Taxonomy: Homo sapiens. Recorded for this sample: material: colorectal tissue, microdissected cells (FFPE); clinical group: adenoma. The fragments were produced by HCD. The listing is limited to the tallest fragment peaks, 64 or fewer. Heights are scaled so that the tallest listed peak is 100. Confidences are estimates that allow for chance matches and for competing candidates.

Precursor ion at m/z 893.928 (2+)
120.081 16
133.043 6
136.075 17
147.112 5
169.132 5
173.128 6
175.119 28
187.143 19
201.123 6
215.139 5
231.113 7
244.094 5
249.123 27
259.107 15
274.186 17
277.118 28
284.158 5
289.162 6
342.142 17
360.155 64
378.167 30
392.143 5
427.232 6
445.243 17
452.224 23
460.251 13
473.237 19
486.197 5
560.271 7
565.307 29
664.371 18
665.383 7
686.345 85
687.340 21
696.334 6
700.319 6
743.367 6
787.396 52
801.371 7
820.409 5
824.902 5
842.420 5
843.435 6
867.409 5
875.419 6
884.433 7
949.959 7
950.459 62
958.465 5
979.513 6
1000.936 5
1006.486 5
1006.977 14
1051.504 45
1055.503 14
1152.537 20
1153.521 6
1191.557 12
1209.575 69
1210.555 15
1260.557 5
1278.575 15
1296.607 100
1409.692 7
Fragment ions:
175.12	y1
274.19	y2
460.25	y4
686.35	y6
787.40	y7
950.46	y8
1051.50	y9
1209.58	y11
1296.61	y12
1409.69	y13
277.12	b2
378.17	b3
1191.56	y11-H2O
820.41	y15-H2O++
259.11	b2-H2O
360.16	b3-H2O
473.24	b4-H2O
560.27	b5-H2O
249.12	a2
173.13	int(IS-CO)
187.14	int(TI-CO)
201.12	int(IS)
215.14	int(TI)
120.08	imm F
136.08	imm Y
Candidates, best first: {"EFTISGTTYTPEGEVR": "almost certain, 99%"}
PTMs: none
Explained intensity: 67%
From protein: Sarcoplasmic/endoplasmic reticulum calcium ATPase 3 (ATP2A3, Q93084)
Organism: Homo sapiens